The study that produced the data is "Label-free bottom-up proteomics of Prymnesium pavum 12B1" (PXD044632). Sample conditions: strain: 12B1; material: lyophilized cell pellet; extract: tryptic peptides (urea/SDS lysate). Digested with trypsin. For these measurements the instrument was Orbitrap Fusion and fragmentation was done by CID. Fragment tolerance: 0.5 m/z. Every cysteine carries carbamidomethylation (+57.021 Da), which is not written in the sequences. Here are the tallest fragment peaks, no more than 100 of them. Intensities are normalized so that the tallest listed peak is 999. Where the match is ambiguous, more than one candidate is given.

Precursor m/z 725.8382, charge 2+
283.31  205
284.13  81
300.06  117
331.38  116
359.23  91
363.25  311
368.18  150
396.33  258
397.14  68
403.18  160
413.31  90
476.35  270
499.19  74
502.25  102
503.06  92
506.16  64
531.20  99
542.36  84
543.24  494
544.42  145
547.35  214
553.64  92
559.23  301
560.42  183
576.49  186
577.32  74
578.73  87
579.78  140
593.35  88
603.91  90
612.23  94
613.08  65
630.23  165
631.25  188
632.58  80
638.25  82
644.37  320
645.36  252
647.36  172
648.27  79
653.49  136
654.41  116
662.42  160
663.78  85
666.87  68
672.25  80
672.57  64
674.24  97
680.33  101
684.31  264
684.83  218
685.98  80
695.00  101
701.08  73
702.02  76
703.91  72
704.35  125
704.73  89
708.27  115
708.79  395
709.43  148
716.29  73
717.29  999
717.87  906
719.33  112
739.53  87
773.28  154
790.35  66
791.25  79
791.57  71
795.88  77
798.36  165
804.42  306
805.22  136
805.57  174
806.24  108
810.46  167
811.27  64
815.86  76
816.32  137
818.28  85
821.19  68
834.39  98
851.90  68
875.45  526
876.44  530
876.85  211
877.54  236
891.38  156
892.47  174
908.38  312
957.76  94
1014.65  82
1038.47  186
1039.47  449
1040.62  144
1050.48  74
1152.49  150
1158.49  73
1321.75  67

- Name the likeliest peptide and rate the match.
  QGNLYACTPDGVR
Estimated confidence: high, 99%

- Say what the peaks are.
  b3 300.06; y3 331.38; b4 413.31; y5 543.24; y5 iso1 544.42; b5-NH3 559.23; y10^2+ or b5 576.49; y6 644.37; b6 647.36; b6 iso1 648.27; precursor-H2O^2+ 717.29; b7-NH3 790.35; y7 804.42; y8 875.45; b8-NH3 891.38; b8 908.38; y9 1038.47

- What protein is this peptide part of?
  SMP-30/Gluconolactonase/LRE-like region domain-containing protein (AB1Y20_001689, A0AB34K8G5), residues 248 to 260.

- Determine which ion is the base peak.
  mz=717.29; ion=precursor-H2O^2+; description=the whole peptide after loss of water